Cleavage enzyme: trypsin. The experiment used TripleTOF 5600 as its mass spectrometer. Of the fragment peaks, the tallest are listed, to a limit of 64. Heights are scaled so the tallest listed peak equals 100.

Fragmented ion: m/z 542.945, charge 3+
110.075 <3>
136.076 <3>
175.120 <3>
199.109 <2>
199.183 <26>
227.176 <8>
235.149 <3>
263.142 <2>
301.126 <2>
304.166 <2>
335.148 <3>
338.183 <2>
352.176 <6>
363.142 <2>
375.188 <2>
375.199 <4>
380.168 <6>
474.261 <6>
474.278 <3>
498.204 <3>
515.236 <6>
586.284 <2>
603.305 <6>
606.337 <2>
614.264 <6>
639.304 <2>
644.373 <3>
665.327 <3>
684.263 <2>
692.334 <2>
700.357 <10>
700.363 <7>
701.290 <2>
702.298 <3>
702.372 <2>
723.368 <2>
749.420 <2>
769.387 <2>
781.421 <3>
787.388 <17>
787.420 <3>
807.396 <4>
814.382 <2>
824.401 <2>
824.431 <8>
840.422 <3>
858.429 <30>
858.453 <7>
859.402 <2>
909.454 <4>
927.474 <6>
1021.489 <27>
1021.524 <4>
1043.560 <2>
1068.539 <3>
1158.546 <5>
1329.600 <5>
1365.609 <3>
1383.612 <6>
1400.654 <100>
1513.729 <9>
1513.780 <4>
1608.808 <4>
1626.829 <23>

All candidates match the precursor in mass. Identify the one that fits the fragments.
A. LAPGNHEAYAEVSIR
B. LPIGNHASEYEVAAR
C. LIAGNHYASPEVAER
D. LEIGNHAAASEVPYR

C, LIAGNHYASPEVAER. In terms of matched b and y ions, the counts are 2 for A, 2 for B, 18 for C and 3 for D.

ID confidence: almost certain
Peak labels: imm(Y) = 136.08, y(1) = 175.12, a(2) = 199.18, b(2) = 227.18, HY internal = 301.13, y(2) = 304.17, y(3) = 375.20, AGNH internal = 380.17, y(4) = 474.26, y(5)-NH3 = 586.28, y(5) = 603.31, b(6) = 606.34, y(6) = 700.36, b(7) = 769.39, y(7) = 787.39, b(8) = 840.42, y(8) = 858.43, b(9)-H2O = 909.45, b(9) = 927.47, y(9) = 1021.49, y(10) = 1158.55, y(12) = 1329.60, y(13)-NH3 = 1383.61, y(13) = 1400.65, y(14) = 1513.73